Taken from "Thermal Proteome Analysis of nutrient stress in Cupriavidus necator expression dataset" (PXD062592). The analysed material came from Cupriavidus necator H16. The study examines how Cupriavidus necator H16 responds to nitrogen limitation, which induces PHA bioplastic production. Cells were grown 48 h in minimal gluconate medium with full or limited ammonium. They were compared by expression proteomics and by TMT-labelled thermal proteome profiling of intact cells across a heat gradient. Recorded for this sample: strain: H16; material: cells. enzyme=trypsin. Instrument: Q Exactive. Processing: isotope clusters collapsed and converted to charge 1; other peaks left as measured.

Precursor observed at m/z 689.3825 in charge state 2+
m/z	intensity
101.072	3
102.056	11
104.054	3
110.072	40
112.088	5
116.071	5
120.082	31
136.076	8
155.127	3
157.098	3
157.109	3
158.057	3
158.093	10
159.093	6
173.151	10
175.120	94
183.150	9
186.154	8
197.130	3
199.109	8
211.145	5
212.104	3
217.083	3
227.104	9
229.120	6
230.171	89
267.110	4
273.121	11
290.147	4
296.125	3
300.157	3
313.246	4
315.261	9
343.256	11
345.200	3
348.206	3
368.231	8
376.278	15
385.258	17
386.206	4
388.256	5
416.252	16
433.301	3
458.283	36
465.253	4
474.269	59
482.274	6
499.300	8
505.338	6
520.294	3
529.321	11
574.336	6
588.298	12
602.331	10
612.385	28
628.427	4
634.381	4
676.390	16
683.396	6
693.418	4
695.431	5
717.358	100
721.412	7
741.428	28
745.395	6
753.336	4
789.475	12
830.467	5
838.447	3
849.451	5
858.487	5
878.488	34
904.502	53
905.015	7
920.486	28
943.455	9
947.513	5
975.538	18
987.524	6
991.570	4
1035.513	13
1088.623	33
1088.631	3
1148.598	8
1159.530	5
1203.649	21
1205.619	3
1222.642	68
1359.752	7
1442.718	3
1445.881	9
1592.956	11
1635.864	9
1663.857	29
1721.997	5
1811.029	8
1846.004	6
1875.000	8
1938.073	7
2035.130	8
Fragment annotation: y1 = 175.120 | tag ion = 230.171 | y4 = 474.269 | b6 = 904.502 | b2 = 458.283 | b8 = 1088.623 | immonium F = 120.082 | y8 = 920.486 | b9 = 1203.649 | b7 = 975.538 | b4 = 676.390 | y9 = 1035.513 | b5 = 789.475 | b3 = 529.321 | y2-NH3 = 273.121 | b1 = 343.256 | y1-NH3 = 158.093 | a1 = 315.261 | y7 = 849.451 | immonium R-NH3 = 112.088 | y3-NH3 = 386.206 | y2 = 290.147 | y1-H2O = 157.109 | int(LDA) = 300.157
Ranking:
1. [+229.1629]-LDAFLDAIDR - 99%
Modifications: a TMT 6/10/11-plex tag on the N-terminus
Molecular formula: C59[13C]4H101N14[15N]O19
Precursor mass error: +0.1 ppm
Explained intensity: 43%
Bonds covered: 9 of 9
Protein match: Acetolactate synthase small subunit (ilvH, Q0KCU3)
Observed mass: 1376.750 Da
Residues whose order the peaks leave open: none